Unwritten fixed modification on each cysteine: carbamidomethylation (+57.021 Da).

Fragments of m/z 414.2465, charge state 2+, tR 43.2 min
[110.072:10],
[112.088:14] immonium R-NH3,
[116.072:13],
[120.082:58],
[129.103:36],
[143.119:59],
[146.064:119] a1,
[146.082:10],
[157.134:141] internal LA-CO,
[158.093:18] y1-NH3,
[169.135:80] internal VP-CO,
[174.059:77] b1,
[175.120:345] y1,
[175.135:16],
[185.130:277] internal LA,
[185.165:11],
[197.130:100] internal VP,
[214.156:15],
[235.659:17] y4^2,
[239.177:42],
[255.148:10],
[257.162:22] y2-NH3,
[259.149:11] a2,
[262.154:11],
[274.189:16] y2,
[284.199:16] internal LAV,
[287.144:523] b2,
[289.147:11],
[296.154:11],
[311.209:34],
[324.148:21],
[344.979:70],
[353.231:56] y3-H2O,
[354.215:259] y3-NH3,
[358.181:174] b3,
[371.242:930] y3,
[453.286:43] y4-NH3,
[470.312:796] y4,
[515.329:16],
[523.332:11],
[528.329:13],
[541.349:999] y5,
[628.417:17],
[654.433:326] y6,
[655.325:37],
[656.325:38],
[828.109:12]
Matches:
#1 (ac)-MLAVPVR	99%
Modified residues: acetylation on the N-terminus; Formula: C37H66N10O9S; Calculated monoisotopic mass: 826.4735 Da; Share of listed intensity explained: 90%; Backbone bonds with an ion: 6 of 6; Protein's organism: Homo sapiens; Order taken from the database: none

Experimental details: The sample under study is from Homo sapiens. Proteins were subjected to digestion with trypsin. Fragment ions were generated by HCD.